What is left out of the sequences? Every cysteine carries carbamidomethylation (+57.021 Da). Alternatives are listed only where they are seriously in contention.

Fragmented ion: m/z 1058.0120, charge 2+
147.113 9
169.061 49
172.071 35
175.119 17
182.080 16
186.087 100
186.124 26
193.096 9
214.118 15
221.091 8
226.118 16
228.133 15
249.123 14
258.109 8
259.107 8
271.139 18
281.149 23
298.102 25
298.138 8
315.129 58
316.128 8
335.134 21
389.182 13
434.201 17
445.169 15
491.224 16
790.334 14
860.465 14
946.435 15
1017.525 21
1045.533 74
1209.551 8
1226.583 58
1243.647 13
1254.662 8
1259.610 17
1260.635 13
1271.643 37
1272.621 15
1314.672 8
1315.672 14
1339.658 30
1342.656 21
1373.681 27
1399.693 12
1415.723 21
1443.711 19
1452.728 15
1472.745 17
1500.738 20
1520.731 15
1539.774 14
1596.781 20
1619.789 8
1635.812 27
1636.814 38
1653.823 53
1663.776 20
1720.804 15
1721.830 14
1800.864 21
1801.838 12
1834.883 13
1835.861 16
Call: GQEFGGSLIRPEATGYGNVY, 99%
Modifications: none; Chemical formula: C94H139N25O31; Cleavages seen: 17 of 19; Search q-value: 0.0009; Precursor neutral mass: 2114.009 Da; Specificity: one end was not made by the enzyme; Stretches of unproven order: G1-Q2, P11-E12
Ion assignments:
186.087 b2
1045.533 b10
315.129 b3
1226.583 y11
1653.823 y16
169.061 b2-NH3
1636.814 y16-NH3
1271.643 b12
172.071 internal GN
1339.658 y12
1635.812 y16-H2O
186.124 internal NV-CO
298.102 b3-NH3
281.149 y2
1415.723 a14
335.134 internal YGN
1800.864 y17
1342.656 b13
1500.738 b15
1596.781 y15
1663.776 b16
1443.711 b14
271.139 internal GNV
1472.745 a15
434.201 y4-H2O
182.080 y1
1720.804 b17
214.118 internal NV
1452.728 y13
445.169 b4-NH3
1539.774 y14
1834.883 b18
193.096 internal GY-CO
221.091 internal GY
1314.672 a13
258.109 internal QE
1209.551 y11-NH3
298.138 internal PEA

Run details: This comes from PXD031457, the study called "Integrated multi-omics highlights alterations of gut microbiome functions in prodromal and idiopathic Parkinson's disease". Recorded for this sample: organism: human gut metagenome; material: feces. The sample was digested using trypsin. Source instrument: Q Exactive HF.